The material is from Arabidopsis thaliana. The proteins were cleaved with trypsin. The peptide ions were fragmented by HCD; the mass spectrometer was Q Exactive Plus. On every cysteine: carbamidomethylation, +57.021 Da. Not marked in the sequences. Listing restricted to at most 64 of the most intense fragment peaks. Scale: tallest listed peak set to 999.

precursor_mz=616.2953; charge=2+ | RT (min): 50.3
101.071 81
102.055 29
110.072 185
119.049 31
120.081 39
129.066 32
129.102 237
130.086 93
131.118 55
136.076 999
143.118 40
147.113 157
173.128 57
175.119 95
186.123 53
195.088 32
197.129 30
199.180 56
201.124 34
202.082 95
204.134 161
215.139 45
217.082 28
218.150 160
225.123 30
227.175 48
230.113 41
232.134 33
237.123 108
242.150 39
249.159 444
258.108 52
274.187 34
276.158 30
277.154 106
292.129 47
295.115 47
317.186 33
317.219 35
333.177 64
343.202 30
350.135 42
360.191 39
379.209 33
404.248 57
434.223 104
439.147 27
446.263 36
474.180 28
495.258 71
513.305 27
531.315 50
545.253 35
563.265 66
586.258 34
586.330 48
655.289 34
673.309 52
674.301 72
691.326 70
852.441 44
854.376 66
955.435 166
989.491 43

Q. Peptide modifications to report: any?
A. Nope.

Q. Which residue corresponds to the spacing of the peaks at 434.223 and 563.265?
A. A difference of 129.042 is observed; it matches glutamate (E), residue mass 129.043.

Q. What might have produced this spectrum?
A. YLTYQETDAK
Conf.: 99%
Alternative assignments: none

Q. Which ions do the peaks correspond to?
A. Q immonium at 101.071 | E immonium at 102.055 | y1-H2O at 129.102 | y1-NH3 at 130.086 | Y immonium at 136.076 | y1 at 147.113 | internal-LT-H2O at 197.129 | y2-NH3 at 201.124 | internal-LT at 215.139 | internal-TD at 217.082 | y2 at 218.150 | internal-QE-CO at 230.113 | a2 at 249.159 | internal-QE at 258.108 | b2 at 277.154 | internal-YQ at 292.129 | y3 at 333.177 | b3-H2O at 360.191 | y4 at 434.223 | internal-QETD at 474.180 | y5-H2O at 545.253 | y5 at 563.265 | y6-H2O at 673.309 | y6-NH3 at 674.301 | y6 at 691.326 | y8 at 955.435

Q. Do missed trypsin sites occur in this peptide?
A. Missed sites: 0.